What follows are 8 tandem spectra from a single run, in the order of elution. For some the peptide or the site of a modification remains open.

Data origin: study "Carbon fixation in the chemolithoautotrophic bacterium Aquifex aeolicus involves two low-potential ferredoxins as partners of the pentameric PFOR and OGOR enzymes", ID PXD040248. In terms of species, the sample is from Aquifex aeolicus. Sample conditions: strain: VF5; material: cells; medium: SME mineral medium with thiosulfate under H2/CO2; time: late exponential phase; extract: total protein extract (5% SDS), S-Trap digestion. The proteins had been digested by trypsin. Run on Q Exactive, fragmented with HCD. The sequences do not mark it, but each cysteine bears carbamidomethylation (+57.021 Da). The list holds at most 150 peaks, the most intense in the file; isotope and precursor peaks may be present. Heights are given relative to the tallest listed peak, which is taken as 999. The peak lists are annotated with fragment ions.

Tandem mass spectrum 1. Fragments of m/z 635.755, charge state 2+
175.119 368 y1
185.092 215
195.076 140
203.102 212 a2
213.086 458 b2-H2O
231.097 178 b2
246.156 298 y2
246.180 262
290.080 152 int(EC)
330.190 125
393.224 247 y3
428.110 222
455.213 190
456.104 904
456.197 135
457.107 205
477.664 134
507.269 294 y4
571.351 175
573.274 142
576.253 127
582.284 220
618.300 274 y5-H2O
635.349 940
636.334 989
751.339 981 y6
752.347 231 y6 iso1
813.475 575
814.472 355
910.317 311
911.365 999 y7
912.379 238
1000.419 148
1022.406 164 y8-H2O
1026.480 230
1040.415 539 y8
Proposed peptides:
#1 ETECDENFAR (0.99)
Calculated mass: 1269.4932 Da | Explained intensity: 44% | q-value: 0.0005 | Protein match: Phosphoglycerate kinase (pgk, O66519) | Species: Aquifex aeolicus | Measured neutral mass: 1269.495 Da

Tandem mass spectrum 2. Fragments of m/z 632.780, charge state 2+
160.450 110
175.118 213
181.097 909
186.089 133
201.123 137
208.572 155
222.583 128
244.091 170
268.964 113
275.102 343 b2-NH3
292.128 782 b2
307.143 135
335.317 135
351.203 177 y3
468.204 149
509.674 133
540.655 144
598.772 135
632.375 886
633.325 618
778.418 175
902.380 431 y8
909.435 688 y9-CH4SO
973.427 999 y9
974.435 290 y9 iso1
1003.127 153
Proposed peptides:
#1 YQASTSEM(ox)FGK (0.75)
Measured neutral mass: 1263.545 Da

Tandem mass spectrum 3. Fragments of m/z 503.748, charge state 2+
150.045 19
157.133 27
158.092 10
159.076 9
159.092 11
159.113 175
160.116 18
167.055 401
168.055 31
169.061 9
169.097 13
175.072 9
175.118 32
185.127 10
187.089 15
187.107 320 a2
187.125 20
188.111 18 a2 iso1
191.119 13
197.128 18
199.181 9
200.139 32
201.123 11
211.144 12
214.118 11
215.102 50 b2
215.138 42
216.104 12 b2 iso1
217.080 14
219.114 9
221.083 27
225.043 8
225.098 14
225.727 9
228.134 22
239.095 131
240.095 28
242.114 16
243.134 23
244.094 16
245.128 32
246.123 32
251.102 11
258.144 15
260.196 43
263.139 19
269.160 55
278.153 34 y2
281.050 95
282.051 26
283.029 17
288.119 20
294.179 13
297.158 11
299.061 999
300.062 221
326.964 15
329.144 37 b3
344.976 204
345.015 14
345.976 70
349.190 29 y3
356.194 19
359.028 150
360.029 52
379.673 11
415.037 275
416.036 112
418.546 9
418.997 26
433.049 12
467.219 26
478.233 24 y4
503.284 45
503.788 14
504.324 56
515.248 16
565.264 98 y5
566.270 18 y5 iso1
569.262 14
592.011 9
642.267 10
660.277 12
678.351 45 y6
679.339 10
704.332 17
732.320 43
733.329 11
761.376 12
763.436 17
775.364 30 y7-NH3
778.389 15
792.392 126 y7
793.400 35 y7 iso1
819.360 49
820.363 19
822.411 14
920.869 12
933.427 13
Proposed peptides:
#1 DVNISEAMK (0.90)
Calculated mass: 1005.4801 Da | Explained intensity: 17% | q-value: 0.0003 | Protein match: Ribosome hibernation promoting factor (hpf, O67537) | Species: Aquifex aeolicus | Measured neutral mass: 1005.481 Da

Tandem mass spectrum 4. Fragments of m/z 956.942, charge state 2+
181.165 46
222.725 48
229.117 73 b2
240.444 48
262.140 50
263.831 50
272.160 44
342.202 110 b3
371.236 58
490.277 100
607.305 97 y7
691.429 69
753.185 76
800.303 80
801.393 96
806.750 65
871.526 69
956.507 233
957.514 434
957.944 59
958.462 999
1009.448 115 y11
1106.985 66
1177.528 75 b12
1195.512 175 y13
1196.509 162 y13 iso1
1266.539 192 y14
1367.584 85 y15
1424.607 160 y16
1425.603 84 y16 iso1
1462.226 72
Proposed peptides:
#1 IDIFGTAGEGSEESSASAGK (0.90)
Calculated mass: 1911.8698 Da | Explained intensity: 32% | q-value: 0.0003 | Protein match: CRISPR type III-associated protein domain-containing protein (aq_385, O66706) | Species: Aquifex aeolicus | Measured neutral mass: 1911.869 Da

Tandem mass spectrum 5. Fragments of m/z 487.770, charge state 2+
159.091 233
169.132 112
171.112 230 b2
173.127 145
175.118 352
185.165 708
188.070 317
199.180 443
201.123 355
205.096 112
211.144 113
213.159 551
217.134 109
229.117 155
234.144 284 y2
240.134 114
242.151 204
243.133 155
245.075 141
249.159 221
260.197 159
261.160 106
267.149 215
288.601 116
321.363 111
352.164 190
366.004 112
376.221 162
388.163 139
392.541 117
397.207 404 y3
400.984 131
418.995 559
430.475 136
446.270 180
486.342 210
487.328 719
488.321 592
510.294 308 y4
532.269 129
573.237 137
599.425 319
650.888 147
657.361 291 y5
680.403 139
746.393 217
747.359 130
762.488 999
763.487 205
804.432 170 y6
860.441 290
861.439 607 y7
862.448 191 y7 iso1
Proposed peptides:
#1 LGFFIYSK (0.99)
Calculated mass: 973.5273 Da | Explained intensity: 18% | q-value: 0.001 | Protein match: NADH-quinone oxidoreductase subunit C/D 2 (nuoC2, O67335) | Species: Aquifex aeolicus | Measured neutral mass: 973.525 Da

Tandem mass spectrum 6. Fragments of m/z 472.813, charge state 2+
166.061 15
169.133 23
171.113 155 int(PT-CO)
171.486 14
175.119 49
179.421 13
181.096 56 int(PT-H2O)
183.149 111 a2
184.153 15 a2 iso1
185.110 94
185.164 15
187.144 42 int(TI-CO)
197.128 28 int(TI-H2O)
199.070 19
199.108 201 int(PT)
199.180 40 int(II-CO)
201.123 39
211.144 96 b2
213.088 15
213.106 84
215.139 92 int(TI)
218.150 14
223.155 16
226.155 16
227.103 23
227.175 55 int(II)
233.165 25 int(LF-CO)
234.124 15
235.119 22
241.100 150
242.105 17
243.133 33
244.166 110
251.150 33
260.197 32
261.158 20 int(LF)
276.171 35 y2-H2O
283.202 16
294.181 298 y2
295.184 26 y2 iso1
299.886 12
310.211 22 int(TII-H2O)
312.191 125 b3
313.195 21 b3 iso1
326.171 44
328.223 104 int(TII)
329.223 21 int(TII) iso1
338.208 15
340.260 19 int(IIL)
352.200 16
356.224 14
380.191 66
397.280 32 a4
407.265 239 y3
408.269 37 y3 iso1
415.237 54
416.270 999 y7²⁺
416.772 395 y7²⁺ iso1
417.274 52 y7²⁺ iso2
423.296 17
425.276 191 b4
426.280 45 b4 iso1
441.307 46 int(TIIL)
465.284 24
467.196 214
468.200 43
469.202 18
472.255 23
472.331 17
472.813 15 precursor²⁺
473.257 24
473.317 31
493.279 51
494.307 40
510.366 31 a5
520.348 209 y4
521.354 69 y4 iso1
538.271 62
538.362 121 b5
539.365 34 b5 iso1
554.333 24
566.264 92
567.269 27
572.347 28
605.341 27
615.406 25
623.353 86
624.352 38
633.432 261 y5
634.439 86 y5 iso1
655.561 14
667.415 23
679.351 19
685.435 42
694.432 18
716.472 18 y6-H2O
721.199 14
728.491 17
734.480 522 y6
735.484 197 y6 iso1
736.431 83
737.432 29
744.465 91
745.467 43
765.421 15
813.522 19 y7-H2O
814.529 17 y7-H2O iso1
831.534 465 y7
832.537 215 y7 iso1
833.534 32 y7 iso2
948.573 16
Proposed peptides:
#1 IPTIILFK (0.99)
Calculated mass: 943.6106 Da | Explained intensity: 71% | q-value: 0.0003 | Protein match: Thioredoxin (trxA1, O67747) | Species: Aquifex aeolicus | Measured neutral mass: 943.611 Da

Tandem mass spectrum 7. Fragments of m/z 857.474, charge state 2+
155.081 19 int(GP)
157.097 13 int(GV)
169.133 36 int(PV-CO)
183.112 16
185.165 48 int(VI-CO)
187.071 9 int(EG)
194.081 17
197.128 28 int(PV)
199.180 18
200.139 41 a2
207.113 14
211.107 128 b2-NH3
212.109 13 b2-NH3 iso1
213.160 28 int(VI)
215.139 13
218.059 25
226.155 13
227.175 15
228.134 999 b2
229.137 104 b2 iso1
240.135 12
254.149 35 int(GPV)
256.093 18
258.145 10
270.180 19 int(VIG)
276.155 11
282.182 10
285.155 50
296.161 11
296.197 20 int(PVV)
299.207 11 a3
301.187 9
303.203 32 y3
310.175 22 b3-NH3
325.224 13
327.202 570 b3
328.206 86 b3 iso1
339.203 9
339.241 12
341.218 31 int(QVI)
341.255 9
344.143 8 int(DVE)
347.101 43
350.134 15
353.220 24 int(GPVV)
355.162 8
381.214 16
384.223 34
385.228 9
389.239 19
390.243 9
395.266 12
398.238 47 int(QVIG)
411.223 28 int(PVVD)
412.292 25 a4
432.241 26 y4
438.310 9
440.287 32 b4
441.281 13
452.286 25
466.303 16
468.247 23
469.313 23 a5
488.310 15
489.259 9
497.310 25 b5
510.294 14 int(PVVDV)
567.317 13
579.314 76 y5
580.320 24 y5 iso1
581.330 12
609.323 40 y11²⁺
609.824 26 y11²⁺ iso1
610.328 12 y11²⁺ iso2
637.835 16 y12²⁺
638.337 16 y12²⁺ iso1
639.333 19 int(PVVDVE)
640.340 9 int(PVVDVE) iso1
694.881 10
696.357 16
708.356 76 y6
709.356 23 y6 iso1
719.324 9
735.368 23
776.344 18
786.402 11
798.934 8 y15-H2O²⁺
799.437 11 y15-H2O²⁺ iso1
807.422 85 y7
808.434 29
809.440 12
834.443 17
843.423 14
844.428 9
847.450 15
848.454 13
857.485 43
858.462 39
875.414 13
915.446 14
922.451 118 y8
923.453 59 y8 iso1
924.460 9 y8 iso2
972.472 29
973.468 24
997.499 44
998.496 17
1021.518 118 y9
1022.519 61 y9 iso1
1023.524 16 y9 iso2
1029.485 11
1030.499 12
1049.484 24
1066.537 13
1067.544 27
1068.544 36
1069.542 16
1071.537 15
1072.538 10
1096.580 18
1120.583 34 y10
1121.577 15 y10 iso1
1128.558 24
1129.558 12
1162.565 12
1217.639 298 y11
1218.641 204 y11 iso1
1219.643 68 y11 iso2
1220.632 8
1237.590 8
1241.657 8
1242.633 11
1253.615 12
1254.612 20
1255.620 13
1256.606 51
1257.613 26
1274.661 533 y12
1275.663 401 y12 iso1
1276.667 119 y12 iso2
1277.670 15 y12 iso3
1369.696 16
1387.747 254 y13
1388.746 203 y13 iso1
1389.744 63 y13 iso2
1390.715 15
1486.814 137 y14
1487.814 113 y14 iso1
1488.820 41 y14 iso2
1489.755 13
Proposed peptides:
#1 VQVIGPVVDVEFEGVK (0.99)
Calculated mass: 1712.9349 Da | Explained intensity: 80% | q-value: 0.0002 | Protein match: ATP synthase subunit beta (atpD, O67828) | Species: Aquifex aeolicus | Measured neutral mass: 1712.933 Da

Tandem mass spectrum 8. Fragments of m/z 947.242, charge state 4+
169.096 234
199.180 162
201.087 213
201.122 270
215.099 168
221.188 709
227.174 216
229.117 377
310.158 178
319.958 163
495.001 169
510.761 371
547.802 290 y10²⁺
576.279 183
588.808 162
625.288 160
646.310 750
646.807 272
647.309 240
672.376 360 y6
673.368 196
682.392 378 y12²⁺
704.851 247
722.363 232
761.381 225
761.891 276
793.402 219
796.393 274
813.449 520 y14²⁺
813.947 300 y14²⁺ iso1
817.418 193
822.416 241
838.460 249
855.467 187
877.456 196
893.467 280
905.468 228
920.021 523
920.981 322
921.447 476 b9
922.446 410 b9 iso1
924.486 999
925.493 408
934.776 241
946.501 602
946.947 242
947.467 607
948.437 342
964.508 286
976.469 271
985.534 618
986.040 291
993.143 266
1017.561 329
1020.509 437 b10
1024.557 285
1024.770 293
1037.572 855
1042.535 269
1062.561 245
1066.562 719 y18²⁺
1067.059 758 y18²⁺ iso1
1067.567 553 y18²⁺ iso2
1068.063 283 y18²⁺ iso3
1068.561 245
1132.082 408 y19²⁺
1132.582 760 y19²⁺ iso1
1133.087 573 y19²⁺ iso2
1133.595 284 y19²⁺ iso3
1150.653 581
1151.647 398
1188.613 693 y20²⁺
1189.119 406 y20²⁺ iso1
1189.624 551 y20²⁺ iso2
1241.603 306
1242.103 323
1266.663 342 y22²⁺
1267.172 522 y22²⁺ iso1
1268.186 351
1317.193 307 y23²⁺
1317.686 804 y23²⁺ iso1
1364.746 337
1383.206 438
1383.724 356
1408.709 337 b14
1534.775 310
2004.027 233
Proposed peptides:
#1 VPGCPPIAEVMTGVIMYMVLFDRIPPLDSQGRPK at M+2 (0.90)
Calculated mass: 3782.9384 Da | Explained intensity: 36% | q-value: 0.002 | Protein match: Hydrogenase small subunit (mbhS1, O66894) | Species: Aquifex aeolicus | Measured neutral mass: 3784.939 Da (M+2 peak)